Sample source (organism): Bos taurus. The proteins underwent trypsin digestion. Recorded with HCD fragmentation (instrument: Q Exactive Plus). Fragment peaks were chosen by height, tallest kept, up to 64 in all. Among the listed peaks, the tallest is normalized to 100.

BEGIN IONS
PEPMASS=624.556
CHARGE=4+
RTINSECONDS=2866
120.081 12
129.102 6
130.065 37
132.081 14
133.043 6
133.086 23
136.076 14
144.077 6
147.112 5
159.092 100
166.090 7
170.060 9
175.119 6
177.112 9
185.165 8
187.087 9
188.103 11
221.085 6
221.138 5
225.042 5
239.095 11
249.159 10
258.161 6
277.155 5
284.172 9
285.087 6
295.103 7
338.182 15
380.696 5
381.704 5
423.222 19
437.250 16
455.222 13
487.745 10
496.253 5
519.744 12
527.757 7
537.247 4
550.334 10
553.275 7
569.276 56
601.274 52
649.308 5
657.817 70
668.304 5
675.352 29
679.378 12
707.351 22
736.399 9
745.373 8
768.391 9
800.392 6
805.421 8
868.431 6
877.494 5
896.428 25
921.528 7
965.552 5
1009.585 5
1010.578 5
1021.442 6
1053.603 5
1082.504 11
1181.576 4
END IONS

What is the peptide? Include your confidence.
SLHVLEGC[Carbamidomethyl]WVLYEM[Oxidation]PNYRGR 99%

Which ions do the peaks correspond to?
133.043 imm. C(cam) | 136.076 imm. Y | 159.092 imm. W | 175.119 y1 | 249.159 int LY-CO | 277.155 int LY | 338.182 b3 | 381.704 y6++ | 423.222 y7-CH4SO++ | 437.250 b4 | 455.222 y7++ | 487.745 y8-CH4SO++ | 519.744 y8++ | 550.334 b5 | 569.276 y9-CH4SO++ | 601.274 y9++ | 649.308 y10-NH3++ | 657.817 y10++ | 675.352 y11-CH4SO++ | 679.378 b6 | 707.351 y11++ | 736.399 b7 | 745.373 y6-NH3 | 768.391 y12-CH4SO++ | 800.392 y12++ | 868.431 a8 | 896.428 b8 | 1021.442 y8-NH3 | 1082.504 b9 | 1181.576 b10

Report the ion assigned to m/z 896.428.
m/z 896.428: b8, the first 8 residues (SLHVLEGC), charge 1+.